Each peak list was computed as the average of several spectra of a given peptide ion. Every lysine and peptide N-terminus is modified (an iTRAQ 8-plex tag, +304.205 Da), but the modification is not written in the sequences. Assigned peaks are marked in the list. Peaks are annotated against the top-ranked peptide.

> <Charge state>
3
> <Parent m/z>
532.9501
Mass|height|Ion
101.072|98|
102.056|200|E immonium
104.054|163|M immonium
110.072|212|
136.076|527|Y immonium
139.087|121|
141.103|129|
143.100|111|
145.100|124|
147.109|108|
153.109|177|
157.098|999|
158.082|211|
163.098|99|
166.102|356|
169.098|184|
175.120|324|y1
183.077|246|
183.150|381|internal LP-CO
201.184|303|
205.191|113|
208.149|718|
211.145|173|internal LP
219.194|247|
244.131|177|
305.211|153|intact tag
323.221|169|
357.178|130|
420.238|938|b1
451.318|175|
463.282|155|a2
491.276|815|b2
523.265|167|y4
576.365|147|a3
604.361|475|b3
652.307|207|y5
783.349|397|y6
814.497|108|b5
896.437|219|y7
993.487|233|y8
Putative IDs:
- DALPLMENAYR (99%)
PTMs: only the fixed ones
Molecular formula: C63[13C]7H113N18[15N]O21S
Calculated mass: 1595.8284 Da
Cleavages seen: 8 of 10
Organism: Escherichia coli
Order not shown by the fragments: N8-Y10

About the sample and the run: Sample organism: Escherichia coli. Peptides were fragmented with HCD.